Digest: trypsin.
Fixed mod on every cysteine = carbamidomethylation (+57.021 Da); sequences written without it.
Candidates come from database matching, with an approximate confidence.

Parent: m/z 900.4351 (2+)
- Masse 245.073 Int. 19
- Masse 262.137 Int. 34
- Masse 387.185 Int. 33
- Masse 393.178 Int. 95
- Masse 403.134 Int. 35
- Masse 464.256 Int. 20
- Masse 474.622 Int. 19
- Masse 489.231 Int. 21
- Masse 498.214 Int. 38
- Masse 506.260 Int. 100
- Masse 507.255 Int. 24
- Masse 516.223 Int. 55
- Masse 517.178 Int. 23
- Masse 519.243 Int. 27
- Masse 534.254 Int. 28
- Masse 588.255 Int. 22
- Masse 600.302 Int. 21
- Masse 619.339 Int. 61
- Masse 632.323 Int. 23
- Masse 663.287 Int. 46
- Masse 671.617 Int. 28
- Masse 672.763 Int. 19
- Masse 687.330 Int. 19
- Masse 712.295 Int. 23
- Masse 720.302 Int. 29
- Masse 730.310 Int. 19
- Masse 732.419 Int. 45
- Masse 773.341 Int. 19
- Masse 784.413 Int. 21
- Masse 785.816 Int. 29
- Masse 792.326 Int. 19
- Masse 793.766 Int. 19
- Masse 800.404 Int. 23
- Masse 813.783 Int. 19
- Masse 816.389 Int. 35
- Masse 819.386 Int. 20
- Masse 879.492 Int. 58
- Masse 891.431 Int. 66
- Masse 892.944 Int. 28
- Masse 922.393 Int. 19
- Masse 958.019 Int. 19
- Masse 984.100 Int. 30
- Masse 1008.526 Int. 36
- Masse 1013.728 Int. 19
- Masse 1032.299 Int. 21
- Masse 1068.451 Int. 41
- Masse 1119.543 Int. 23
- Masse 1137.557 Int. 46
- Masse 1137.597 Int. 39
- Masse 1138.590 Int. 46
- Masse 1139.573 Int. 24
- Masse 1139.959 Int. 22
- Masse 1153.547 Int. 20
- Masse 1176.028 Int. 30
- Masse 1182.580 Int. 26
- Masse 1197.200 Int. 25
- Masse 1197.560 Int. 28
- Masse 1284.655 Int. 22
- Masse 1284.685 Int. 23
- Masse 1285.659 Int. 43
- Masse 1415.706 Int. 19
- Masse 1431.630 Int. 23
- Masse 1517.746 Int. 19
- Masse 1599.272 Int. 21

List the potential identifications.
1. IGSEEFEEFLLLMDK 0.99

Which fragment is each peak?
y(2) 262.137; b(4) 387.185; y(3) 393.178; y(4)-NH3 489.231; b(5)-H2O 498.214; y(4) 506.260; b(5) 516.223; int(EEFL) 519.243; y(5) 619.339; b(6) 663.287; y(6) 732.419; b(7) 792.326; y(7) 879.492; precursor-H2O^2+ 891.431; y(8) 1008.526; b(9) 1068.451; y(9)-H2O 1119.543; y(9) 1137.597; y(10) 1284.655

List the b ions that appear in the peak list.
b4, b5, b6, b7 and b9.

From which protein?
G-protein coupled receptor-associated sorting protein 2 (GPRASP2, Q96D09), residues 593 to 607.

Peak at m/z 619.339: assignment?
It is y(5) at m/z 619.339: the last 5 residues (LLMDK), charge 1+.